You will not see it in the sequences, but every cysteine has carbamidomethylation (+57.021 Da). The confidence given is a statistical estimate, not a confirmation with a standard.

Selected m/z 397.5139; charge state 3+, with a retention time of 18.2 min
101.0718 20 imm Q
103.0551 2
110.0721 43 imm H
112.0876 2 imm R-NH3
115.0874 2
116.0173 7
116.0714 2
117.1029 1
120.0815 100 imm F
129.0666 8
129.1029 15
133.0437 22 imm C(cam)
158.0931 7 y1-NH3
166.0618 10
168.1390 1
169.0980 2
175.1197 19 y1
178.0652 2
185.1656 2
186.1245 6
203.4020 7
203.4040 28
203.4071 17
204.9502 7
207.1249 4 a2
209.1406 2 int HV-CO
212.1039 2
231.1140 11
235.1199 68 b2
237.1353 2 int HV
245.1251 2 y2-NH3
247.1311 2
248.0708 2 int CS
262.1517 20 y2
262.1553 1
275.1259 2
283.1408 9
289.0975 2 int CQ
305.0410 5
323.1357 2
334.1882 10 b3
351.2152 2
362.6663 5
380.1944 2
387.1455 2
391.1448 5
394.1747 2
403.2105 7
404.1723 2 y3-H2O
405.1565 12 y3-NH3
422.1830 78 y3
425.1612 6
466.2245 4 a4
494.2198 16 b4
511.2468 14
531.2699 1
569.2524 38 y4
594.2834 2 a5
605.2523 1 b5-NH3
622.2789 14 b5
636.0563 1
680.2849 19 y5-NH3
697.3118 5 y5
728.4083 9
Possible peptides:
#1 PHVCQFCSR: near certain
Mods: only the fixed ones
Monoisotopic mass: 1189.5121 Da
Error: +6.5 ppm
Share of listed intensity explained: 71%
Species: Homo sapiens
Residues whose order the peaks leave open: P1-H2

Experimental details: This sample is of Homo sapiens origin. Recorded for this sample: strain: U2OS; material: cells; method: Q Exactive HF; fraction: F3. The protease used was trypsin. The fragments were produced by HCD.